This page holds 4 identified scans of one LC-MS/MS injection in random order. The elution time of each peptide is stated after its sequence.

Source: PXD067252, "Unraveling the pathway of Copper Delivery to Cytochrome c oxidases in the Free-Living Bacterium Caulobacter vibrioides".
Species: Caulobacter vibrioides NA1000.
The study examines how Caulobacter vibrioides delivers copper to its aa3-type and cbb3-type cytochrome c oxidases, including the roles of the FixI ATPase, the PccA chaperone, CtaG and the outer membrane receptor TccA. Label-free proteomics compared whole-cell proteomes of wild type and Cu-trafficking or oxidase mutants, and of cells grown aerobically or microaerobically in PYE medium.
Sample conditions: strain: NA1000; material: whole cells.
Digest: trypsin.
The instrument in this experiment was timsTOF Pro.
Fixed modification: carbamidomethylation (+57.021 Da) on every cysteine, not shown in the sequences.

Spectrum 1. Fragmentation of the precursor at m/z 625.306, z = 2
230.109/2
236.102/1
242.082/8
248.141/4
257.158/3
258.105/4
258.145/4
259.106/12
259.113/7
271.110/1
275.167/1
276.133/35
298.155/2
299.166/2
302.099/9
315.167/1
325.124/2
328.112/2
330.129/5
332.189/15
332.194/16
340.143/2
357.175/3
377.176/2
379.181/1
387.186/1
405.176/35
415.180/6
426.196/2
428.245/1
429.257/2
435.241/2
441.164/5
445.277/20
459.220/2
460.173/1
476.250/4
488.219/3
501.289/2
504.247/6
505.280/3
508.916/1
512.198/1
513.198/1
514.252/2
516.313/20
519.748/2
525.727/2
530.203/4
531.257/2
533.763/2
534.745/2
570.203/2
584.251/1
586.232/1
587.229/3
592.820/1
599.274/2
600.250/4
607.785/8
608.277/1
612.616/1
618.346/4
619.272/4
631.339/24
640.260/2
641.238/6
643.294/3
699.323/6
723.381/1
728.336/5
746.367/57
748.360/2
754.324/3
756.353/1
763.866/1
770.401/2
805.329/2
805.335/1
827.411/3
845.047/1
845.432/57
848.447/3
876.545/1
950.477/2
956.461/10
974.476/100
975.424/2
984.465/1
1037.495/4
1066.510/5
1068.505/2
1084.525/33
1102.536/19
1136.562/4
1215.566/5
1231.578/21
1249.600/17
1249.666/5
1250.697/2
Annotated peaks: 248.14 a2 | 257.16 y2-H2O | 258.15 y2-NH3 | 259.11 b2-NH3 | 275.17 y2 | 276.13 b2 | 302.10 internal DDA | 315.17 y3-NH3 | 330.13 internal VDD | 332.19 y3 | 357.18 internal QEV | 377.18 a3 | 405.18 b3 | 415.18 internal DDAL | 428.25 y4-NH3 | 445.28 y4 | 476.25 a4 | 504.25 b4 | 516.31 y5 | 619.27 b5 | 631.34 y6 | 746.37 y7 | 805.34 b7 | 845.43 y8 | 956.46 y9-H2O | 974.48 y9 | 1084.53 y10-H2O | 1102.54 y10 | 1249.60 parent
Proposed peptide: FQEVDDALGQK
Match confidence: 0.99
Other contenders: none found
Elution time: 36.1 minutes

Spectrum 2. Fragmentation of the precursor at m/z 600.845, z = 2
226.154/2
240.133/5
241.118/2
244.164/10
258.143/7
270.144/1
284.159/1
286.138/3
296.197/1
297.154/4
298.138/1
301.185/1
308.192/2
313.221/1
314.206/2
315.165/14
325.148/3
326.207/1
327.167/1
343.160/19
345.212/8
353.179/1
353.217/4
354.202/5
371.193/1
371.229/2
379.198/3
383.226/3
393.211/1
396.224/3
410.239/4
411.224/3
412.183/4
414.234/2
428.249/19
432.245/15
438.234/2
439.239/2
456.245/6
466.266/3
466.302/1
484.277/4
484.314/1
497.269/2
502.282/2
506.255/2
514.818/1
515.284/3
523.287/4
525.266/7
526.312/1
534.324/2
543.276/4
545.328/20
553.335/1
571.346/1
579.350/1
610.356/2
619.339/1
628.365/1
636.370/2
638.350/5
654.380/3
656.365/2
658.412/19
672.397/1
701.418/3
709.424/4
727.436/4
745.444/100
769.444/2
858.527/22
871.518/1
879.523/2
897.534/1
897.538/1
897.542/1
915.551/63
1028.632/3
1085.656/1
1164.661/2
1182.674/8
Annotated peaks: 226.15 y2-H2O | 244.16 y2 | 258.14 a3 | 286.14 b3 | 296.20 internal ISI-H2O | 314.21 internal ISI | 315.17 a4 | 325.15 b4-H2O | 343.16 b4 | 345.21 y3 | 371.23 internal LGIS | 414.23 y4-H2O | 428.25 a5 | 432.25 y4 | 438.23 b5-H2O | 456.25 b5 | 514.82 y10 2+ | 515.28 a6 | 525.27 b6-H2O | 534.32 y11-H2O 2+ | 543.28 b6 | 545.33 y5 | 628.37 a7 | 638.35 b7-H2O | 656.37 b7 | 658.41 y6 | 727.44 y7-H2O | 745.44 y7 | 769.44 b8 | 858.53 y8 | 897.54 y9-H2O | 915.55 y9 | 1028.63 y10 | 1085.66 y11
Proposed peptide: N(deam)GLGISILSTPK
Match confidence: 0.99
Other contenders: none found
Elution time: 41.8 minutes

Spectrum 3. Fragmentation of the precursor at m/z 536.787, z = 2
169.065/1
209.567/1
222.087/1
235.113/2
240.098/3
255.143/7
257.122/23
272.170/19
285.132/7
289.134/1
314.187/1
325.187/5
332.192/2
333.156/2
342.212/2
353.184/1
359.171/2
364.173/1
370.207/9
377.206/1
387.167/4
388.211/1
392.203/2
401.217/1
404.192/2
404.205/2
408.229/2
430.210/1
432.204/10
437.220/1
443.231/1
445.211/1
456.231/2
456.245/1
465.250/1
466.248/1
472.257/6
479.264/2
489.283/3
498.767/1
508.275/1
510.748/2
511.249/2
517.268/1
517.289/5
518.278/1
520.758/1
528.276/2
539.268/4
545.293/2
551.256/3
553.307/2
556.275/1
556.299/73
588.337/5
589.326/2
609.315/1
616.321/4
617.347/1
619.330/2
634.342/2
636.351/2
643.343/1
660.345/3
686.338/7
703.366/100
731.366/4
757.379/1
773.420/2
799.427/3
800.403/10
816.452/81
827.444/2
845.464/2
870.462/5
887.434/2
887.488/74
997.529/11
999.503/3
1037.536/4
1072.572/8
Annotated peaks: 240.10 b3-NH3 | 255.14 y2-NH3 | 257.12 b3 | 272.17 y2 | 285.13 internal FH | 342.21 a4 | 353.18 b4-NH3 | 370.21 b4 | 392.20 y3-NH3 | 408.23 internal LFF | 432.20 internal FFH | 479.26 internal ALFF | 489.28 a5 | 508.28 y8 2+ | 517.27 b5 | 528.28 parent-NH3 2+ | 539.27 y4-NH3 | 556.30 y4 | 686.34 y5-NH3 | 703.37 y5 | 799.43 y6-NH3 | 816.45 y6 | 870.46 y7-NH3 | 887.49 y7 | 1072.57 parent
Proposed peptide: GQALFFHPR
Match confidence: 0.99
Other contenders: none found
Elution time: 36.5 minutes

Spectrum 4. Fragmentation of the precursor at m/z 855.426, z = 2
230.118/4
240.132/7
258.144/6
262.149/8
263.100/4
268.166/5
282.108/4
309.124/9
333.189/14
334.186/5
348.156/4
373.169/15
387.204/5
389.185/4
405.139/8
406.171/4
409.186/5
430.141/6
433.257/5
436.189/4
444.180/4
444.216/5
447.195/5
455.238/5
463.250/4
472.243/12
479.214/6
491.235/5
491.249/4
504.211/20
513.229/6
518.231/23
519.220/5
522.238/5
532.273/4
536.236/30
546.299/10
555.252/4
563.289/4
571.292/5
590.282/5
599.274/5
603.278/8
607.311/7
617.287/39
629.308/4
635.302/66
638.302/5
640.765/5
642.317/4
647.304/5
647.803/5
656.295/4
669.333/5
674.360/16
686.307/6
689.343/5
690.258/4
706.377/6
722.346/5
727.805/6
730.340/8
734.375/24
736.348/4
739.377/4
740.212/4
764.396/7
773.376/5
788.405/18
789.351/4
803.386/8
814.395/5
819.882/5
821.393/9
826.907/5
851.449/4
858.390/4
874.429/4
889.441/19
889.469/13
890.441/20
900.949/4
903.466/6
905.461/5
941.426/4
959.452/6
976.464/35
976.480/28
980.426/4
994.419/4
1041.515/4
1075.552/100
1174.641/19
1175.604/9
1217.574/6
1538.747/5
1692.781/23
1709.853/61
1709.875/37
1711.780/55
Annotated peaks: 240.13 b3-H2O | 258.14 b3 | 262.15 y2 | 333.19 y3 | 373.17 b4 | 479.21 internal SIDY | 491.25 internal IDYV | 518.23 b5-H2O | 536.24 b5 | 546.30 y5 | 607.31 a6 | 617.29 b6-H2O | 635.30 b6 | 669.33 y12 2+ | 674.36 y6 | 706.38 a7 | 734.38 b7 | 788.41 y7 | 803.39 b8-H2O | 821.39 b8 | 826.91 y15 2+ | 889.44 y8 | 890.44 y8 M+1 | 959.45 y9-NH3 | 976.48 y9 | 1075.55 y10 | 1709.85 parent
Proposed peptide: GSIDYVVSTNQNVASR
Match confidence: 0.99
Other contenders: none found
Elution time: 29.4 minutes